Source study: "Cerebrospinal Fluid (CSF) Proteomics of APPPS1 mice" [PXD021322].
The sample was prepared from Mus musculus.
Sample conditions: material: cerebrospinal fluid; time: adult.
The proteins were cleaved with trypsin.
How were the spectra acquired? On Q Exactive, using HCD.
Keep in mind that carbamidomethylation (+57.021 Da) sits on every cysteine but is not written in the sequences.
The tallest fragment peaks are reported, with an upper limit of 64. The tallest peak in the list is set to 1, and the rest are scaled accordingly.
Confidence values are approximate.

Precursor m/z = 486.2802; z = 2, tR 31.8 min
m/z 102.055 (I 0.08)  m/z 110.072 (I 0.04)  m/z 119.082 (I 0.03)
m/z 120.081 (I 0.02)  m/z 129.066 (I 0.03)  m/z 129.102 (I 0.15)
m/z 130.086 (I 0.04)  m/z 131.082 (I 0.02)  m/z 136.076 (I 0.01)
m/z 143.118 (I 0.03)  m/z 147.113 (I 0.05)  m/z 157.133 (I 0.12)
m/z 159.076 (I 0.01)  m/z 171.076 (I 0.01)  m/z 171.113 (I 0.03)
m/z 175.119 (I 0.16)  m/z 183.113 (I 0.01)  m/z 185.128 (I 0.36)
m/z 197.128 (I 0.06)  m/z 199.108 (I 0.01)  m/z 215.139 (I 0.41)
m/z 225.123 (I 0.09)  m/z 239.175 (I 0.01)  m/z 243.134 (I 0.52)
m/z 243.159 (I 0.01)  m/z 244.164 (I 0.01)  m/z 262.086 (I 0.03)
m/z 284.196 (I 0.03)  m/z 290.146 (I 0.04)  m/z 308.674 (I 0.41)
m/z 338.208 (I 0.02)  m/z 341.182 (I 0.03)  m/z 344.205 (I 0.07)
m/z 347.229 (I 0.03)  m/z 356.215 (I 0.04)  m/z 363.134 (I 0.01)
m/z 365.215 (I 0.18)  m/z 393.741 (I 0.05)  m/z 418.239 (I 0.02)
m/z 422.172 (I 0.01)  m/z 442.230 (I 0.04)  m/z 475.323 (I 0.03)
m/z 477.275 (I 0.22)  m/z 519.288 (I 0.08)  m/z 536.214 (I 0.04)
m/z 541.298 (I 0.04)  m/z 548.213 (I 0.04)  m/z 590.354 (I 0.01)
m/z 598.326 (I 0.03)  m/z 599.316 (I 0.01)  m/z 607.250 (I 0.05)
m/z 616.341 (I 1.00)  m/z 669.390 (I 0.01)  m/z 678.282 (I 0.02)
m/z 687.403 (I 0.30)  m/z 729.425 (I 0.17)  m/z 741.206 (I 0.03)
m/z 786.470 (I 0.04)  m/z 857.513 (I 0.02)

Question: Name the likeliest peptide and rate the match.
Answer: ELLPTKDR [99%]

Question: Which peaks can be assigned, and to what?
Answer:
- 102.055: a1
- 171.113: internal PT-CO
- 175.119: y1
- 199.108: internal PT
- 215.139: a2
- 225.123: b2-H2O
- 243.134: b2
- 290.146: y2
- 308.674: y5++
- 338.208: b3-H2O
- 356.215: b3
- 365.215: y6++
- 418.239: y3
- 442.230: internal PTKD
- 477.275: p-H2O++
- 519.288: y4
- 598.326: y5-H2O
- 599.316: y5-NH3
- 616.341: y5
- 729.425: y6

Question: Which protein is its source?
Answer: Fibrinogen alpha chain (Fga, E9PV24), residues 212 to 219 (shared; other genes: 1).

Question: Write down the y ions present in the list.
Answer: y1, y2, y3, y4, y5 and y6.